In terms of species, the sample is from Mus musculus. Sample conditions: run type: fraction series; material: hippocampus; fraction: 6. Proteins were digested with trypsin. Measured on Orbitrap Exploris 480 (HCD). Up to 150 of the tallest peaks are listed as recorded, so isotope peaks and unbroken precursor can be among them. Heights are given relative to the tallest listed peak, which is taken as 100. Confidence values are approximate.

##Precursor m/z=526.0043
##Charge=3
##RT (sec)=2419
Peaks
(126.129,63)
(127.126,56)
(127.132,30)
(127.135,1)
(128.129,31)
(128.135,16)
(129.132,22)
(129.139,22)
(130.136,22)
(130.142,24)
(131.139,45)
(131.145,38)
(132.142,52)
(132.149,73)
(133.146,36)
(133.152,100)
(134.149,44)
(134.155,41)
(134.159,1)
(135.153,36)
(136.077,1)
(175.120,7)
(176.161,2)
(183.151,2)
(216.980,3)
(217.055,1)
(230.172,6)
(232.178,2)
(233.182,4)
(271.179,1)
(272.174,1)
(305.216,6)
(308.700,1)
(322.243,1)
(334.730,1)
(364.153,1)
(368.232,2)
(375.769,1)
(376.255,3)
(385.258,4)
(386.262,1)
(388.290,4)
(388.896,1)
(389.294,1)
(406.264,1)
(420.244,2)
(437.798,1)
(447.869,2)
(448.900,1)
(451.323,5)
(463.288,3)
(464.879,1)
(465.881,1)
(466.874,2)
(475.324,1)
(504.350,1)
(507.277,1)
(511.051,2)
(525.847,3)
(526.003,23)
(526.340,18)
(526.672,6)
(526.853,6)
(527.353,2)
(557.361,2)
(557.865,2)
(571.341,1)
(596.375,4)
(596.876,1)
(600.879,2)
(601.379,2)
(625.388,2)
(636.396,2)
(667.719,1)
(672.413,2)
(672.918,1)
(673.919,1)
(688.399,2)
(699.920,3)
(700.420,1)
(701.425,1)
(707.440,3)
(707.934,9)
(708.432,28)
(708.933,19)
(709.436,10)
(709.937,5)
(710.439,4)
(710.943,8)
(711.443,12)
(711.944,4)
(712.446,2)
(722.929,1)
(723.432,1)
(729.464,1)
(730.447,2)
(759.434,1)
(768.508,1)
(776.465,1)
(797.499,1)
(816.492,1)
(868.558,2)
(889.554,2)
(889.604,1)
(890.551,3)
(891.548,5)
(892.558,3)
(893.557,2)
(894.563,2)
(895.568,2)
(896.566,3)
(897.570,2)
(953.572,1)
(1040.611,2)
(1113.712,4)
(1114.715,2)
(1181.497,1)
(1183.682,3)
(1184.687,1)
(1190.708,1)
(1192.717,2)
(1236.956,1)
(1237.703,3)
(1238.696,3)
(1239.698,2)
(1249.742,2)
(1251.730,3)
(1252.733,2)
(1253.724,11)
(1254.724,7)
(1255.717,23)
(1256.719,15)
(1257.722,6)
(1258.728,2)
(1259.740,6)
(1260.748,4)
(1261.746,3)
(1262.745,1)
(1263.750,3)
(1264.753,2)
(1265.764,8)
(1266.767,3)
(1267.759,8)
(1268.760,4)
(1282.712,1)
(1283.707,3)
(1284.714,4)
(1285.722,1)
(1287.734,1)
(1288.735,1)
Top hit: [+304.2071]-ASPQAK[+304.2071]PLR - 90%
Mods: a TMTpro tag on the N-terminus and a TMTpro tag on K6 | Chemical formula: C58[13C]14H124N16[15N]4O18 | Theoretical neutral mass: 1574.9754 Da | Precursor mass error: +10.0 ppm | Matched intensity: 70% | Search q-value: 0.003 | Source protein: Protein bassoon (Bsn, O88737) | Protein positions: 599-607
Explained peaks:
175.12 → y1
385.26 → y3
1113.71 → y7
557.36 → y7++
600.88 → y8++
376.26 → b1
463.29 → b2
688.40 → b4
759.43 → b5
596.38 → b6++
271.18 → y2-NH3
368.23 → y3-NH3
526.00 → p+++
305.22 → whole tag
126.13 → reporter
127.13 → reporter
127.13 → reporter
127.14 → reporter
128.13 → reporter
128.14 → reporter
129.13 → reporter
129.14 → reporter
130.14 → reporter
130.14 → reporter
131.14 → reporter
131.15 → reporter
132.14 → reporter
132.15 → reporter
133.15 → reporter
133.15 → reporter
134.15 → reporter
134.16 → reporter
134.16 → reporter
135.15 → reporter
386.26 → y3 isotope
526.34 → p+++ isotope
526.67 → p+++ 2nd isotope
557.87 → y7++ isotope
596.88 → b6++ isotope
601.38 → y8++ isotope
1114.72 → y7 isotope